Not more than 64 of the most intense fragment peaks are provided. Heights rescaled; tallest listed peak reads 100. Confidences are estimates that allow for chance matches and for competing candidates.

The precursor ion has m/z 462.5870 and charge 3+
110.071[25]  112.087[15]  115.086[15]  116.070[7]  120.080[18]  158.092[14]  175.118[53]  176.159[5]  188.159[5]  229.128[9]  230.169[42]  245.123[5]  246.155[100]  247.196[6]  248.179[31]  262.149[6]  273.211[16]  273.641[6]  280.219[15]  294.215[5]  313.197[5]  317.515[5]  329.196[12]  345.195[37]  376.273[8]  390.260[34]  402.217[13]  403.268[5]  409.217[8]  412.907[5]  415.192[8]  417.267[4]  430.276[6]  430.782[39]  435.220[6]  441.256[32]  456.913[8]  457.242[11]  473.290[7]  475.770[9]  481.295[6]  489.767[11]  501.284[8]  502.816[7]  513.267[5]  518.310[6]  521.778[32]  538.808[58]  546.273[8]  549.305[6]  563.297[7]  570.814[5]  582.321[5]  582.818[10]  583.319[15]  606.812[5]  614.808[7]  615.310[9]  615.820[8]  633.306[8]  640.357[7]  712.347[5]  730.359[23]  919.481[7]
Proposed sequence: (tmt)-NGVRPSHFSR 0.90
Modified residues: a TMT 6/10/11-plex tag on the N-terminus
Theoretical neutral mass: 1384.7527 Da
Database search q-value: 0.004
Species: Mus musculus
Observed mass: 1384.739 Da
Order taken from the database: G2-R4
Assignments: 110.071 (immonium H); 112.087 (immonium R-NH3); 120.080 (immonium F); 158.092 (y1-NH3); 175.118 (y1); 230.169 (cleaved tag); 245.123 (y2-NH3); 262.149 (y2); 273.641 (y4(2+)); 313.197 (int(GVR)); 409.217 (y3); 435.220 (y7-NH3(2+)); 456.913 (parent-NH3(3+)); 513.267 (y9-NH3(2+)); 521.778 (y9(2+)); 546.273 (y4); 633.306 (y5); 712.347 (y6-H2O); 730.359 (y6)

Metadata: The material is from Mus musculus. Sample conditions: material: CD4+ T cell blasts; extract: streptavidin affinity purification; mixed: p110δ-AviTag vs control pull-down, unstimulated vs TCR-stimulated. The peptides come from proteins digested with trypsin. Instrument: Q Exactive Plus (fragmentation by HCD).